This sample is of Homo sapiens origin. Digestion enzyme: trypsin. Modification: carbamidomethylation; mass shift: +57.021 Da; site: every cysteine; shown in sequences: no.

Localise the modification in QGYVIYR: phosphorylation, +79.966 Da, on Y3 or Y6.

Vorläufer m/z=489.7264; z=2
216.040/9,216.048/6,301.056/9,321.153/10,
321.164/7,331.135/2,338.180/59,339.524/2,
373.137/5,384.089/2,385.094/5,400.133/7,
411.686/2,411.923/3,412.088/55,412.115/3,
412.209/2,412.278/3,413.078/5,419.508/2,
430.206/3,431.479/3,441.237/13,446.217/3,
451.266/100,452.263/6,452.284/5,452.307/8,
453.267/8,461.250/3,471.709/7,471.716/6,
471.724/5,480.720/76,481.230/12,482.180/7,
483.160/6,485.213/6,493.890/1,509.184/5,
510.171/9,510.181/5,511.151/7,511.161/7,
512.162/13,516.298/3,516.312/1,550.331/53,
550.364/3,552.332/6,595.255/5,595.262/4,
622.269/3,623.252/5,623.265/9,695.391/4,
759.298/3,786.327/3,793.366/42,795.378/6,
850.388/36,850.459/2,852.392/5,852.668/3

Modified at Y3: QGY(ph)VIYR. Compatible with y2 at 338.180, y3 at 451.266 and y4 at 550.331: Y3. Not compatible: Y6.

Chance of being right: 99%
Fragment ions:
y3 451.266
precursor-18^2 480.720
y2 338.180
b3-17 412.088
y4 550.331
y5 793.366
y6 850.388
y2-17 321.153
b5-18 623.265
int(GY(ph)) 301.056
immonium Y(ph) 216.040
b4-18 510.171
b4-17 511.161
b6-18 786.327